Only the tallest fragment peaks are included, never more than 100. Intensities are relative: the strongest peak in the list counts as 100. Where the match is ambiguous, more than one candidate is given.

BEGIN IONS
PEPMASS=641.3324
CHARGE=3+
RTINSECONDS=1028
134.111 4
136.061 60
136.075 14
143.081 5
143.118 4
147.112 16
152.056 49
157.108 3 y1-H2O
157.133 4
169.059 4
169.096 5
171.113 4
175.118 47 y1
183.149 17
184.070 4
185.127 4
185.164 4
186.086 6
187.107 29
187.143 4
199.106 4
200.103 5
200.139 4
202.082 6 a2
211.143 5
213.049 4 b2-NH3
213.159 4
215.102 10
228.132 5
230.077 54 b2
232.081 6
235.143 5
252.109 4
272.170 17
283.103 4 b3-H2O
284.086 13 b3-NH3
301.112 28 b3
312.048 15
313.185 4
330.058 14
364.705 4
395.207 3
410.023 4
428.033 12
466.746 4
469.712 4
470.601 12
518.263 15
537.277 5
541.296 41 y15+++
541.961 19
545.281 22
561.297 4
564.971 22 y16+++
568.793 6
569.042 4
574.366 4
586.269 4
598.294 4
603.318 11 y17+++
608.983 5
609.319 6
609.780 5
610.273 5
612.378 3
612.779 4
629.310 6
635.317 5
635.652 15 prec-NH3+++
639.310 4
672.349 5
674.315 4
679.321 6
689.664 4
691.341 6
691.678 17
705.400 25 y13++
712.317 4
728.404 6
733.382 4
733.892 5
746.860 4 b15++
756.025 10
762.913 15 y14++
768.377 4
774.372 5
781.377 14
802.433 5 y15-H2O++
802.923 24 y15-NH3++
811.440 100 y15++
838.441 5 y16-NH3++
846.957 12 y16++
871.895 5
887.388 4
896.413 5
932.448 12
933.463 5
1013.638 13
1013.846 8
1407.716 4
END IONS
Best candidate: NDAPDEGAELRAPVGVRR (0.90)
Mods: none
Formula: C79H132N28O28
Theoretical neutral mass: 1920.9766 Da
Intensity explained: 40%
Bond coverage: 7 of 17
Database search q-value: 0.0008
From protein: Helix-turn-helix DNA-binding protein RodZ (rodZ, A0A0H3C4V7)
Position in protein: 107-124
Organism: Caulobacter vibrioides
Observed mass: 1920.975 Da
Order not shown by the fragments: E6-G15, V16-R17

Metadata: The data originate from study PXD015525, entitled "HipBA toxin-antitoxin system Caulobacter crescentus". The specimen is from Caulobacter vibrioides NA1000. Sample details: strain: NA1000; material: cells; genotype: wild type; time: exponential phase; medium: PYE; extract: SCX fraction, IMAC phosphopeptide enrichment. Proteins were proteolysed with trypsin. Tandem mass spectra were obtained on Q Exactive by means of HCD fragmentation.